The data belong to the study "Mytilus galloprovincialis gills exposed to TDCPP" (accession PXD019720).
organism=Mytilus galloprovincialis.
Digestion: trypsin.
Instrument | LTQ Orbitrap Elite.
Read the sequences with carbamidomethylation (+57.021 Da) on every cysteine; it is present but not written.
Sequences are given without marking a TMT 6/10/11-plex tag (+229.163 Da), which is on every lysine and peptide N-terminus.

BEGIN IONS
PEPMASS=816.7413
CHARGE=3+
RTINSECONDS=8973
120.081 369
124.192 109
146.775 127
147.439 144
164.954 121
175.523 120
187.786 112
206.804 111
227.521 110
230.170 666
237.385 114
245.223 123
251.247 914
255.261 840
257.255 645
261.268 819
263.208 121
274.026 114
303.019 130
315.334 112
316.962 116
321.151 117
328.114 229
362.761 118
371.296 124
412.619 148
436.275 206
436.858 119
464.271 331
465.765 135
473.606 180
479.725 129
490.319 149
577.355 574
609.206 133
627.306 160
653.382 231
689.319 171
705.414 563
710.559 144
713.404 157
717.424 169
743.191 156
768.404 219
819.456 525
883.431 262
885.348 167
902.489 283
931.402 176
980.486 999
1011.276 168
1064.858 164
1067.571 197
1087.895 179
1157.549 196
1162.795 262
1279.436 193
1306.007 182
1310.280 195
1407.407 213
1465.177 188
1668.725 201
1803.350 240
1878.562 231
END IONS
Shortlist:
1) SFIQNTFSQADPDDYNK, confident, 99%
Modified residues: only the fixed ones
Monoisotopic mass: 2447.2011 Da
Explained intensity: 36%
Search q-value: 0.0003
Observed mass: 2447.202 Da
Residues whose order the peaks leave open: S1-F2, T6-F7, S8-D11, N16-K17
Ions assigned: immonium F at 120.081 | cleaved tag at 230.170 | internal DPD at 328.114 | a2 at 436.275 | b2 at 464.271 | y2 at 490.319 | b3 at 577.355 | y3 at 653.382 | b4 at 705.414 | y4 at 768.404 | b5 at 819.456 | y5 at 883.431 | b6-18 at 902.489 | y6 at 980.486 | b7 at 1067.571